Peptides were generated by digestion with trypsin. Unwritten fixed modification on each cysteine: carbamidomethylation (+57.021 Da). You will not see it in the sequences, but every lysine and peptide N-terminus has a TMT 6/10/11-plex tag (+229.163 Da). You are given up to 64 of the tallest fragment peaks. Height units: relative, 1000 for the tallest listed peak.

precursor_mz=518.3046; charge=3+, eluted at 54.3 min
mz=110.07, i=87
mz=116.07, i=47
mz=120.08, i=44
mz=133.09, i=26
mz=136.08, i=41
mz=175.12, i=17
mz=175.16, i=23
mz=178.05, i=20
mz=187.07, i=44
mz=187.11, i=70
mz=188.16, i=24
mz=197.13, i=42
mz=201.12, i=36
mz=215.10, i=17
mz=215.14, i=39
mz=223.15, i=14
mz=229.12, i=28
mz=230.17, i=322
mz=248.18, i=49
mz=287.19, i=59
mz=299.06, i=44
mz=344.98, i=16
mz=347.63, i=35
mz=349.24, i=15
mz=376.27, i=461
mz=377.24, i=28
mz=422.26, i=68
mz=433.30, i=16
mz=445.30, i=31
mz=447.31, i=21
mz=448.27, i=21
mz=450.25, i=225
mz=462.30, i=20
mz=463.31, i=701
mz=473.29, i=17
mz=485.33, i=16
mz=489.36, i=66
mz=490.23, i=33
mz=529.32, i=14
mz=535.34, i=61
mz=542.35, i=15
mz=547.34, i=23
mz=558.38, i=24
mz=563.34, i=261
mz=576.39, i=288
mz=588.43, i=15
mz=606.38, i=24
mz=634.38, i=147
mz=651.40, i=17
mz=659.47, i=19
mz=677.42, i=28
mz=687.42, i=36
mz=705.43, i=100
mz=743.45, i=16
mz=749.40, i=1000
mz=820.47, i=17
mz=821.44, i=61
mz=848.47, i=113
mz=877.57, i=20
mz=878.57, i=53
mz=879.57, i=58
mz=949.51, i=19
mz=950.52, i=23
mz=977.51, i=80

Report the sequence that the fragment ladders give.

Charge 3+ and m/z 518.3046 put the neutral mass of the precursor at 1551.892 Da.

Series: y; read from: C-terminus; start: water plus a proton (19.018):
y1 376.27: +357.25 = K(+229.16)
y2 463.31: +87.04 = S
y3 576.39: +113.08 = L/I
y4 705.43: +129.04 = E
Mass difference, last y ion to MH+: 847.47 = a gap, not read here

The b-ion series, read from the N-terminus, with a start of 1.007 (one proton):
b1 287.19: +286.18 = G with the terminal +229.16
b2 450.25: +163.06 = Y
b3 563.34: +113.09 = L/I
b4 634.38: +71.04 = A
b5 749.40: +115.02 = D
b6 848.47: +99.07 = V
b7 977.51: +129.04 = E
From the final b ion to the whole peptide (MH+ minus water): 557.38 = a gap, not read here

The matching peptide is GYLADVELSK; 1551.891 Da is its calculated mass. The masses do not tell L from I, so that choice is not read from the ladders.

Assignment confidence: near certain
Ions assigned: imm Y 136.08; internal-AD 187.07; internal-DV-CO 187.11; internal-LS 201.12; internal-DV 215.10; y2-H2O++ 223.15; internal-VE 229.12; tag ion 230.17; b1+ 287.19; y1+ 376.27; a2+ 422.26; y2-H2O+ 445.30; b2+ 450.25; y2+ 463.31; a3+ 535.34; y3-H2O+ 558.38; b3+ 563.34; y3+ 576.39; a4+ 606.38; b4+ 634.38; y4-H2O+ 687.42; y4+ 705.43; b5+ 749.40; a6+ 820.47; b6+ 848.47; a7+ 949.51; b7+ 977.51